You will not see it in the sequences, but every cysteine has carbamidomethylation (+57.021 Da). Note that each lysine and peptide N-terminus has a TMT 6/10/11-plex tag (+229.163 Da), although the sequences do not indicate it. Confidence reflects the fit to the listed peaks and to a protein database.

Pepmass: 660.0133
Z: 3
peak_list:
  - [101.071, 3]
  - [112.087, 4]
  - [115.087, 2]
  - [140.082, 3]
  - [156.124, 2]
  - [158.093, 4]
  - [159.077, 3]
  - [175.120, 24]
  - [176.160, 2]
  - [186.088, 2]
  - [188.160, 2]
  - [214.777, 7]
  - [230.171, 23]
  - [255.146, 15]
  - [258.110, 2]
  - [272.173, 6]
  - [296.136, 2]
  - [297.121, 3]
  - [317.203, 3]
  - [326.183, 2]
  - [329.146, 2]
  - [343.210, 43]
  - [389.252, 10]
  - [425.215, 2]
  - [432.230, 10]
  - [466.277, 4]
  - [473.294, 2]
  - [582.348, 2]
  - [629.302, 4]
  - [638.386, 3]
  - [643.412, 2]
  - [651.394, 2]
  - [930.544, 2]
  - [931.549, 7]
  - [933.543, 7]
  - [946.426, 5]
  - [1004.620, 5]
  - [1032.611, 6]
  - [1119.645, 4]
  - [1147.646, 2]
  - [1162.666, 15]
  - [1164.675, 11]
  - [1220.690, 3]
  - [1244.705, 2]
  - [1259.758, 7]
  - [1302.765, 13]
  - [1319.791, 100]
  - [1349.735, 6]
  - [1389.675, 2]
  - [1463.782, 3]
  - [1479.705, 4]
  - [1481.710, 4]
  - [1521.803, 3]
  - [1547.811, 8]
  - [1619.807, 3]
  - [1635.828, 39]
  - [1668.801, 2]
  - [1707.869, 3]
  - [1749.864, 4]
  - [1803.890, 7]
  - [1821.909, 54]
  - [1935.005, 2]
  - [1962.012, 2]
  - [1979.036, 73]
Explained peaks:
* 112.087 = Imm-R-NH3
* 158.093 = y1-NH3
* 175.120 = y1
* 230.171 = whole tag
* 255.146 = y2-NH3
* 272.173 = y2
* 317.203 = b1
* 326.183 = y3-NH3
* 343.210 = y3
* 432.230 = b2
* 629.302 = y6
* 933.543 = b5
* 946.426 = y9
* 1004.620 = a6
* 1032.611 = b6
* 1119.645 = b7
* 1220.690 = b8
* 1349.735 = b9
* 1463.782 = b10
* 1635.828 = b12
Best match: SDSGKVSTENGDAPR, probability 99%
Modified residues: only the fixed ones | Error: +0.6 ppm | Backbone bonds with an ion: 11 of 14 | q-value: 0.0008 | Protein match: Brefeldin A-inhibited guanine nucleotide-exchange protein 2 (ARFGEF2, Q9Y6D5) | Location: 258-272 | Protein's organism: Homo sapiens | Observed mass: 1977.018 Da | Order not shown by the fragments: S3-K5, G11-D12

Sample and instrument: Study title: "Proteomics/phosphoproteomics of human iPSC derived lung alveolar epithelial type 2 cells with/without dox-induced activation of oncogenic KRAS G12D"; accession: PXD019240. Sample species: Homo sapiens. Conditions of this sample: strain: iPSC line with NKX2-1 GFP and SFTPC tdTomato reporters; material: iPSC-derived alveolar epithelial type 2 cells; genotype: doxycycline-inducible KRAS G12D in AAVS1; extract: whole proteome; tmt mix: doxycycline vs vehicle. The protease here was trypsin. Spectrometer: Q Exactive HF-X. Processing: isotope clusters collapsed and converted to charge 1; other peaks left as measured.